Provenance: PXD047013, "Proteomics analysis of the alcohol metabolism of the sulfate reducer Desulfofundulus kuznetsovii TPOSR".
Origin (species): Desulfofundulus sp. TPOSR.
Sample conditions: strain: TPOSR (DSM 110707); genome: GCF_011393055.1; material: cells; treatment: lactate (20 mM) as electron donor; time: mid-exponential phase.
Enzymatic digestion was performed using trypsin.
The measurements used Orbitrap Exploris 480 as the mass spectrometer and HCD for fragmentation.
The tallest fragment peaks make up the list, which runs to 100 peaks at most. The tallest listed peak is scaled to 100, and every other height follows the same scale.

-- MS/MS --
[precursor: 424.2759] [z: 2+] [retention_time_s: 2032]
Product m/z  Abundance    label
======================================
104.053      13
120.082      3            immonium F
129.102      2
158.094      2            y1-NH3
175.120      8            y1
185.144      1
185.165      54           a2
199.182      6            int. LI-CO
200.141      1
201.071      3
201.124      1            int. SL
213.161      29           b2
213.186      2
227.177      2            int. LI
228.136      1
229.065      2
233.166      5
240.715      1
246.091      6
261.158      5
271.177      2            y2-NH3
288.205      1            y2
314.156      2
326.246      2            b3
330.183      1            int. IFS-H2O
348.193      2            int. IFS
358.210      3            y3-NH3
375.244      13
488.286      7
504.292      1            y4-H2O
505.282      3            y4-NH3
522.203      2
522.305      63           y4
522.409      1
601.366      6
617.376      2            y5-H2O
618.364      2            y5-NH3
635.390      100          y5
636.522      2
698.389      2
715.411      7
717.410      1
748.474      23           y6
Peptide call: VLIFSLR
Estimated confidence: confident
Share of listed intensity explained: 78%
Cleavages seen: 5 of 6
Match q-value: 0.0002
From protein: CRISPR-associated protein Cas5h (SAMN02745219_03417, A0A1M6MEW8)
Measured neutral mass: 846.537 Da